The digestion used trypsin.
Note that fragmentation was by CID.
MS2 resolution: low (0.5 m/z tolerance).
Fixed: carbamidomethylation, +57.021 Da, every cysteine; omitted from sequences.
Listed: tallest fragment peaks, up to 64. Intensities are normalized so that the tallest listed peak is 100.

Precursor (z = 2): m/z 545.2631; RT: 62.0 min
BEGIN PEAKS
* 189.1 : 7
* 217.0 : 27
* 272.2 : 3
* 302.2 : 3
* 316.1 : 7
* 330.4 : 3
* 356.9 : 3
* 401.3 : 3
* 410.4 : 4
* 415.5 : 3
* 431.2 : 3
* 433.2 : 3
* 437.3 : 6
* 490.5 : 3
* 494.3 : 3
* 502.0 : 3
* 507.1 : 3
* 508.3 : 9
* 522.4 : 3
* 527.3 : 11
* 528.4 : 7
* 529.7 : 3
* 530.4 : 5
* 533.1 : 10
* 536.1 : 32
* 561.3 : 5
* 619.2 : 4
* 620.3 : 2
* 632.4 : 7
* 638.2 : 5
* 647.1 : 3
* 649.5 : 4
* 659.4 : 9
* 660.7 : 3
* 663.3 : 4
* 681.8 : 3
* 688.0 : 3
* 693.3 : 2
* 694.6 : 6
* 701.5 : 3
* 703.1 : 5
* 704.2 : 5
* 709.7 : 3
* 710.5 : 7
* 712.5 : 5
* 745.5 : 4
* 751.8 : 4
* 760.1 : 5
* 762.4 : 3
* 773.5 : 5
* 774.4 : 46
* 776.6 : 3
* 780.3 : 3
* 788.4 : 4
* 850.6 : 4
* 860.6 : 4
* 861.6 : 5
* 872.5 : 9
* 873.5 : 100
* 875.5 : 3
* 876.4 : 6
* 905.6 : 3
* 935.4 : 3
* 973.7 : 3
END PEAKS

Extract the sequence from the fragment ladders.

The neutral mass of the precursor (m/z 545.2631, 2+) is 1088.512 Da.

y ions, from the C-terminus, starting at water plus a proton (19.018):
y2 302.2: +283.2 = maybe P + W; order not shown
y3 401.3: +99.1 = V
y4 530.4: +129.1 = E
y5 659.4: +129.0 = E
y6 774.4: +115.0 = D
y7 873.5: +99.1 = V
Between the last y ion and the whole peptide (MH+): 216.0 = maybe D + T, or E + S; order not shown

From the N-terminus, the b series, with one proton (1.007) as its origin:
b2 217.0: +216.0 = maybe D + T, or E + S; order not shown
b3 316.1: +99.1 = V
b4 431.2: +115.1 = D
b 788.4: +357.2 = residues not identified by this step
b 935.4: +147.0 = F
Taking water and the last b ion from MH+ leaves 136.1 = residues not identified by this step

Combined: [gap 216.0]VDEEVF[gap 136.1]. These steps give only the mass of each gap.

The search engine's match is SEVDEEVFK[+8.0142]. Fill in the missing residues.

216.0 = SE (calculated 216.075)
136.1 = K[+8.0142] (calculated 136.109)
Its calculated mass is 1088.512 Da, and the precursor gives 1088.512.

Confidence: confident, 99%
Fragment matches: a(2) (189.1), b(2) (217.0), y(2) (302.2), b(3) (316.1), y(3) (401.3), b(4) (431.2), y(4) (530.4), precursor-H2O++ (536.1), y(5) (659.4), y(6) (774.4), b(7) (788.4), y(7) (873.5), b(8) (935.4)